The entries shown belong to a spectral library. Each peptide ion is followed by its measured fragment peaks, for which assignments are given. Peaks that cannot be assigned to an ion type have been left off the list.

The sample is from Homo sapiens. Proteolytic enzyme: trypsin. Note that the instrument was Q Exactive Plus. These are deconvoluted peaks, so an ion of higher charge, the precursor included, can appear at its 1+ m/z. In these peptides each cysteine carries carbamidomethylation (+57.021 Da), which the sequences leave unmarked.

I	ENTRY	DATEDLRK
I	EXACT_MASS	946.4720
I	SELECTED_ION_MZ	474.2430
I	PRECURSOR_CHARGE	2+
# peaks
102.056: 24 imm(E); 129.103: 214 y1-H2O; 130.086: 21 y1-NH3; 147.113: 122 y1;
159.076: 476 a2; 187.072: 251 b2; 203.102: 21 int. TE-CO; 231.097: 34 int. TE;
270.109: 43 b3-H2O; 288.120: 73 b3; 303.213: 22 y2; 321.682: 16 y5-H2O(2+);
372.205: 76 y6-H2O(2+); 399.151: 17 b4-H2O; 407.724: 68 y7-H2O(2+); 416.297: 179 y3;
416.731: 166 y7(2+); 465.232: 204 parent-H2O(2+); 531.325: 199 y4; 660.367: 330 y5;
761.418: 999 y6
Reliability: firm

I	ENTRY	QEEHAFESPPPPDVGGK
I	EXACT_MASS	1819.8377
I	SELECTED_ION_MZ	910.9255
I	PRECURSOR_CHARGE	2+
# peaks
204.135: 96 y2; 261.155: 133 y3; 360.227: 129 y4; 507.184: 182 b4-NH3;
578.222: 87 b5-NH3; 595.249: 80 b5; 717.849: 282 y14(2+); 766.405: 223 y8;
845.437: 99 y9-H2O; 863.458: 876 y9; 901.921: 999 parent-H2O(2+); 940.383: 96 b8-H2O;
941.372: 120 b8-NH3; 950.491: 454 y10; 958.387: 157 b8; 1079.531: 126 y11;
1226.607: 192 y12; 1297.629: 217 y13
Reliability: firm

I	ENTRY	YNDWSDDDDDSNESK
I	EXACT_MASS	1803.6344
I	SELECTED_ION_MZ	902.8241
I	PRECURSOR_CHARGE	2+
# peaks
136.076: 499 imm(Y); 159.091: 31 imm(W); 234.145: 54 y2; 250.118: 34 a2;
261.087: 59 b2-NH3; 278.112: 307 b2; 393.140: 526 b3; 564.260: 124 y5;
909.339: 158 y8; 1024.369: 171 y9; 1139.380: 312 y10; 1226.430: 999 y11;
1412.491: 228 y12; 1527.519: 467 y13
Reliability: firm

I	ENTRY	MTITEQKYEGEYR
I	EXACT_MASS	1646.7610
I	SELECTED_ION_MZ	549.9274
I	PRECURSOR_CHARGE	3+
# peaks
104.053: 454 imm(M); 136.076: 85 imm(Y); 175.119: 103 y1; 187.071: 50 int. EG;
187.144: 178 int. TI-CO; 205.101: 307 a2; 215.085: 54 b2-H2O; 215.139: 125 int. TI;
233.096: 250 b2; 258.108: 73 int. EQ; 316.113: 289 int. EGE; 328.170: 89 b3-H2O;
338.182: 217 y2; 359.157: 73 int. TEQ; 524.246: 150 y4; 527.753: 97 y8-H2O(2+);
528.248: 147 y8-NH3(2+); 536.754: 110 y8(2+); 601.279: 55 y9(2+); 643.286: 75 y10-NH3(2+);
653.290: 134 y5; 758.870: 397 y12(2+); 816.352: 298 y6; 1183.542: 207 y9-H2O;
1302.595: 992 y10; 1415.679: 999 y11
Reliability: firm